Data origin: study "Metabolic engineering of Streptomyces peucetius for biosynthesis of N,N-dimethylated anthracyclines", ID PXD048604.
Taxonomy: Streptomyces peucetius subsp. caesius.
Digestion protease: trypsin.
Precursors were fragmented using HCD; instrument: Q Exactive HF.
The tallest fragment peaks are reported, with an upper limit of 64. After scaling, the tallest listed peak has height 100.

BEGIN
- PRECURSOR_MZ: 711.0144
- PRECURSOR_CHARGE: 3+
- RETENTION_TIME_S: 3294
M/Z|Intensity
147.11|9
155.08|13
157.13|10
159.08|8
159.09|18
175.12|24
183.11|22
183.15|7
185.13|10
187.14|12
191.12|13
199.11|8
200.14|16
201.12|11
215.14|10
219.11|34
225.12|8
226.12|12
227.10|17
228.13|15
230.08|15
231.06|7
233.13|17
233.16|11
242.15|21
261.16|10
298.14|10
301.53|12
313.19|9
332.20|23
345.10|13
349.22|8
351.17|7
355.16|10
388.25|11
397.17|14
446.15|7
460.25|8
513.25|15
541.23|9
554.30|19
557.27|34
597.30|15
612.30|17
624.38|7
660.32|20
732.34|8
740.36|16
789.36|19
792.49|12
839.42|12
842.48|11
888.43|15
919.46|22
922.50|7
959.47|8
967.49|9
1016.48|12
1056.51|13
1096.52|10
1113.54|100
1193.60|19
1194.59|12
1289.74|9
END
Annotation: y1 +R at 175.12, y4 +GSH[+57.0215] at 513.25, y5 +F at 660.32, y6 +E at 789.36, y7 +V at 888.43, y8 +A at 959.47, y9 +G at 1016.48, y10 +P at 1113.54, y10 2+ at 557.27, b3 +GGD at 230.08, b4 +D at 345.10, b5 +T at 446.15, y10-NH3 at 1096.52, y11-H2O 2+ at 612.30, b6-H2O at 541.23, PGA internal at 226.12, GAV internal at 228.13, LFA internal at 332.20
Sequences that fit:
1) GGDDTLFALQPGAVEFGSH[+57.0215]R [fair, 70%]
Precursor neutral mass: 2130.021 Da